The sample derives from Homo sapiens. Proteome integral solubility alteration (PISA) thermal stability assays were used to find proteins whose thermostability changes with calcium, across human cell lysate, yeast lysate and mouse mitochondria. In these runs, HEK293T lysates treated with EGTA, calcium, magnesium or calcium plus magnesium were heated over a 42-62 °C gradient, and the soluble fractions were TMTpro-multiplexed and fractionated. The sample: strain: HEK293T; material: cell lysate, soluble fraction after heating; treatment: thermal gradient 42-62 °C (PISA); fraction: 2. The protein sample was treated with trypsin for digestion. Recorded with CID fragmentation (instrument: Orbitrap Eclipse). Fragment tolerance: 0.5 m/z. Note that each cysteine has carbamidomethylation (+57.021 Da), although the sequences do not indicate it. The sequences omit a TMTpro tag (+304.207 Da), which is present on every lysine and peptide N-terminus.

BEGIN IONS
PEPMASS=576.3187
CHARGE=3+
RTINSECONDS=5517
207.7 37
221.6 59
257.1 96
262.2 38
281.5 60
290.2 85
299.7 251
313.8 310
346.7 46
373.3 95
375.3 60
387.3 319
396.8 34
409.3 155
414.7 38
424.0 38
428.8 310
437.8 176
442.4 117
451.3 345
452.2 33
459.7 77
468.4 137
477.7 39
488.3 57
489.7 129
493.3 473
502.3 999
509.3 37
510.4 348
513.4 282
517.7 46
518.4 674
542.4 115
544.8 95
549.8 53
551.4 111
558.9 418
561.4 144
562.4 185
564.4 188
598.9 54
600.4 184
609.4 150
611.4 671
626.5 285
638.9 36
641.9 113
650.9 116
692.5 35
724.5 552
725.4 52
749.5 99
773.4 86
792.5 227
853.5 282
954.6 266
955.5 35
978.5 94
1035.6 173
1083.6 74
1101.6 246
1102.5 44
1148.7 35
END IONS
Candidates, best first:
* HAIFTEITTFSR - very high
Modified residues: only the fixed ones | Formula: C73[13C]7H124N18[15N]2O22 | Calculated monoisotopic mass: 1725.9375 Da | Error: -1.8 ppm | Bonds covered: 10 of 11 | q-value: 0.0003 | Observed mass: 1725.934 Da
Interpreted peaks: {"b6++": 502.3, "y5+": 611.4, "y6+": 724.5, "b6-H2O++ or y4-NH3+": 493.3, "b7++": 558.9, "y4+": 510.4, "b4++": 387.3, "b3++": 313.8, "b3+": 626.5, "b2+": 513.4, "y7+": 853.5, "y8+": 954.6, "y9+": 1101.6, "b8-H2O++": 600.4, "b5++": 437.8, "y3+": 409.3, "b8++": 609.4, "b1+": 442.4, "b9-H2O++": 650.9, "y9-H2O++": 542.4, "y9++": 551.4, "b4+": 773.4, "y9-H2O+": 1083.6, "y10-H2O++": 598.9, "b7-H2O++": 549.8, "y6+ isotope": 725.4, "y9+ isotope": 1102.5, "y8++": 477.7, "y2+": 262.2, "y8+ isotope": 955.5}